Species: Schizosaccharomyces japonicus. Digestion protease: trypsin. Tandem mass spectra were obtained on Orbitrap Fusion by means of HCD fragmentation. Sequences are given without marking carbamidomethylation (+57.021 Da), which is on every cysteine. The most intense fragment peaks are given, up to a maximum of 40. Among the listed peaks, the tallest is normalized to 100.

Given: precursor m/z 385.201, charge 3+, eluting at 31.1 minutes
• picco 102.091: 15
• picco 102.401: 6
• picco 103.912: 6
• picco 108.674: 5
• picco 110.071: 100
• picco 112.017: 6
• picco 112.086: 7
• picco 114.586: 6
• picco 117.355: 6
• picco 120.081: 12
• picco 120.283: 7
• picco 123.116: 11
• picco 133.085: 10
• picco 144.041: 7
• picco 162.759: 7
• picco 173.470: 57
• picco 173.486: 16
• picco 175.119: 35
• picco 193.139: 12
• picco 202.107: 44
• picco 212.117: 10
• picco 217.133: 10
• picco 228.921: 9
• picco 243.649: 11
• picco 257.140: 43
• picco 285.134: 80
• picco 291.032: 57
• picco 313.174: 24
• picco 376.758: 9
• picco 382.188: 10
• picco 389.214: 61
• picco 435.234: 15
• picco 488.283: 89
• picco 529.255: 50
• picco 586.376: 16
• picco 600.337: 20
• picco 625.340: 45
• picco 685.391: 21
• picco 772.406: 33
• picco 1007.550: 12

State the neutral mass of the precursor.
Subtract 1.00728 from the m/z and multiply the result by 3: 1152.581 Da.

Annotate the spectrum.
{"y1 +R": 175.119, "y3 +VD": 389.214, "y4 +V": 488.283, "y5 +H": 625.340, "y5++": 313.174, "y6 +F": 772.406, "y7++ +P": 435.234, "b2 +HF": 285.134, "b3 +P": 382.188, "b4 +F": 529.255, "a2": 257.140, "imm H": 110.071, "imm R-NH3": 112.086, "imm F": 120.081}

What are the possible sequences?
* HFPFHVVDR, almost certain

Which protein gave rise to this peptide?
Endoplasmic reticulum chaperone BIP (bip1, B6JWL3), residues 120 to 128.

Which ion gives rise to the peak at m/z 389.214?
m/z 389.214, ion y3, the last 3 residues (VDR), charge 1+.

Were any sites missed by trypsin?
There are none.